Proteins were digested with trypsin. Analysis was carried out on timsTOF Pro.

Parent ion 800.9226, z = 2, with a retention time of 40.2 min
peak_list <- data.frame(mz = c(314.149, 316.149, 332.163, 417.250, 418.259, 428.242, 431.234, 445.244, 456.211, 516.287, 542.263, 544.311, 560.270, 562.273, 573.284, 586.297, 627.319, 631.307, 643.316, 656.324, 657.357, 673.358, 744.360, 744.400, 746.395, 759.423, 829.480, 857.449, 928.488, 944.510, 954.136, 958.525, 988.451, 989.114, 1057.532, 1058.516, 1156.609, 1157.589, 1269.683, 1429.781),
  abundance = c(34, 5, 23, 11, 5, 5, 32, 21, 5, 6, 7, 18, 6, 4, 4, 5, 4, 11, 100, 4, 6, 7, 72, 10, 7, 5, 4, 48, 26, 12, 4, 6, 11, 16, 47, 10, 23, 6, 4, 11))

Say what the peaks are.
643.316 (y6), 744.360 (y7), 857.449 (y8), 1057.532 (y10), 314.149 (b3-H2O), 431.234 (y4), 928.488 (y9), 1156.609 (y11), 332.163 (b3), 445.244 (b4), 544.311 (b5), 417.250 (a4), 744.400 (b7), 673.358 (b6), 958.525 (b9), 1269.683 (y12)

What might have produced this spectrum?
LSMIVEALTPDGAQR
Estimated confidence: 0.99

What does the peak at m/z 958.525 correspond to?
The m/z 958.525 peak is b9, meaning the first 9 residues (LSMIVEALT), charge 1+.

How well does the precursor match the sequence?
We calculate m/z 800.9218, so the error is +1.0 ppm.

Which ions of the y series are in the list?
y4, y6, y7, y8, y9, y10, y11 and y12.

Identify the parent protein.
Porphobilinogen deaminase (hemC, B8GXG1), residues 267 to 281.